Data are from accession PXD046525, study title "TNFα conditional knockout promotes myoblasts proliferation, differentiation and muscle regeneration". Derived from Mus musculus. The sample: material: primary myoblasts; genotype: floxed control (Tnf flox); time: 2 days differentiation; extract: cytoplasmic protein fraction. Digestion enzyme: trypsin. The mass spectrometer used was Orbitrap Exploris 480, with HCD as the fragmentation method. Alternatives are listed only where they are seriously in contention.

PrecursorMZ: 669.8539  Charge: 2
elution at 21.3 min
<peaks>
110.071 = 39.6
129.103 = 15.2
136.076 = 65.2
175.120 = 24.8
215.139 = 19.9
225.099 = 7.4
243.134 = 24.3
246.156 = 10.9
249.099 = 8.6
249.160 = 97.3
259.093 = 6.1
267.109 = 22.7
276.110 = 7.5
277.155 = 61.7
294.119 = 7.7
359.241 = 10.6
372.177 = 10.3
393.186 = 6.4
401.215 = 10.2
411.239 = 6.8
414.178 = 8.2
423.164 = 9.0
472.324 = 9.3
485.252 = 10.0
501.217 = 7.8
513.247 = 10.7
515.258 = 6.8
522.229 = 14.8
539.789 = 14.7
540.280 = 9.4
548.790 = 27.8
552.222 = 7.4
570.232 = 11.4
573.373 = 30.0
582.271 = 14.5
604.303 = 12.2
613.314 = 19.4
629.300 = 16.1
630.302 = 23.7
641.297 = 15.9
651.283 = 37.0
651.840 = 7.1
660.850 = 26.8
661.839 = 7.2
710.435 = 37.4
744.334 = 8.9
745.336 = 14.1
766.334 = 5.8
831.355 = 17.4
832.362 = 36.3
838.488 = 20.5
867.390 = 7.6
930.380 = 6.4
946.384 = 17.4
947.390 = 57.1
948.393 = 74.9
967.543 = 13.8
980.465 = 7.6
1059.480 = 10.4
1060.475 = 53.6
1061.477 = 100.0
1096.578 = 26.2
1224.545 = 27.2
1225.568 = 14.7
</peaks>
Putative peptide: LEEEQHTLLAR (confidence 99%)
Modified residues: none
Monoisotopic mass: 1337.6939 Da
Precursor mass error: -0.5 ppm
Bond coverage: 10 of 10
Order not fixed by the main ion series: none
Peak annotations: immonium H = 110.07, y6 = 710.44, y5 = 573.37, y9^2 = 548.79, precursor-H2O^2 = 660.85, y9 = 1096.58, y1 = 175.12, b2 = 243.13, y7 = 838.49, a2 = 215.14, y10^2 = 613.31, y9-H2O^2 = 539.79, y8 = 967.54, y10-H2O^2 = 604.30, y2 = 246.16, y3 = 359.24, b3 = 372.18, y9-NH3^2 = 540.28, y4 = 472.32, b4 = 501.22, b7 = 867.39, b8 = 980.47, y7-NH3^2 = 411.24, b6 = 766.33